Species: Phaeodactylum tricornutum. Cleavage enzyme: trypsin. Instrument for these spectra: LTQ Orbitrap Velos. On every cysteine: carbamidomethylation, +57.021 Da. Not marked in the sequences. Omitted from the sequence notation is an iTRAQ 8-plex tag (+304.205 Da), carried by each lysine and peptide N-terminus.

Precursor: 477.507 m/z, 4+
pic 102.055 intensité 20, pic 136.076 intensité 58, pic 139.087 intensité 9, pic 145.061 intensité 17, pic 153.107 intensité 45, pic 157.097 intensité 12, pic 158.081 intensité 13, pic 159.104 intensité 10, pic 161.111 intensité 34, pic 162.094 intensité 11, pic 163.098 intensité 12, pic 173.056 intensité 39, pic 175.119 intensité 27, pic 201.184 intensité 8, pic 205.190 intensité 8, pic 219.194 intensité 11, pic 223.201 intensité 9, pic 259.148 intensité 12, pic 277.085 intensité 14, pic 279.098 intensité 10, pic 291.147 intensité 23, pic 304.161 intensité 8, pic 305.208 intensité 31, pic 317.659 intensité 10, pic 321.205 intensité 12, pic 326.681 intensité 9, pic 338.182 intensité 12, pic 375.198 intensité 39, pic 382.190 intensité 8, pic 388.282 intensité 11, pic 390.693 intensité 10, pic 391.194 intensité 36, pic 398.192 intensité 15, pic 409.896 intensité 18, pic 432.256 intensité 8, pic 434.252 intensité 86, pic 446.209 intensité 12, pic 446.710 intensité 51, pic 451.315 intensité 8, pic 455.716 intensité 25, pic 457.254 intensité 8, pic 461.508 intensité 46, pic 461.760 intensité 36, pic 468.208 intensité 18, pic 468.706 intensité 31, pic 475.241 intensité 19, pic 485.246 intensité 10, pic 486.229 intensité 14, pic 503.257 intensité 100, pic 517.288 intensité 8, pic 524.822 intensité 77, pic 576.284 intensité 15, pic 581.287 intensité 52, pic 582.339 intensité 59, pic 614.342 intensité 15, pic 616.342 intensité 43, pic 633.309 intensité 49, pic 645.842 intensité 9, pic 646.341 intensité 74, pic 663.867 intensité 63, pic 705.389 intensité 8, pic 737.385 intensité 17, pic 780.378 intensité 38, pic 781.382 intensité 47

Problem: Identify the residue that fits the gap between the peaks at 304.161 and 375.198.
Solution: Difference 71.037, in line with alanine (A) (residue mass 71.037).

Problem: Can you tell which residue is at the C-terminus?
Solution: Arginine, R.

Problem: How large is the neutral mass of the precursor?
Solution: Neutral mass = 4 × (m/z − 1.00728) = 1905.999 Da.

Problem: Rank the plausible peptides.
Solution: EM(+15.99)YDKIQAER (99%)

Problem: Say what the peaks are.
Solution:
y1	175.119
y2	304.161
y3	375.198
y4	503.257
y5	616.342
y6^2+	524.822
y7^2+	582.339
y8^2+	663.867
y9^2+	737.385
b1	434.252
b2	581.287
b5^2+	646.341
y4-H2O	485.246
y4-NH3	486.229
y9-CH4SO^2+	705.389
b2-CH4SO	517.288
prec-CH4SO^4+	461.508
YD internal	279.098
immonium E	102.055
immonium Y	136.076
prec-CH4SO^4+ isotope	461.760

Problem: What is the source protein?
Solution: Calreticulin (PHATRDRAFT_41172, B7GDH4), residues 366 to 375.

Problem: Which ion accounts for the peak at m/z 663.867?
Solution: The m/z 663.867 peak is y8^2+, meaning the last 8 residues (YDKIQAER), charge 2+.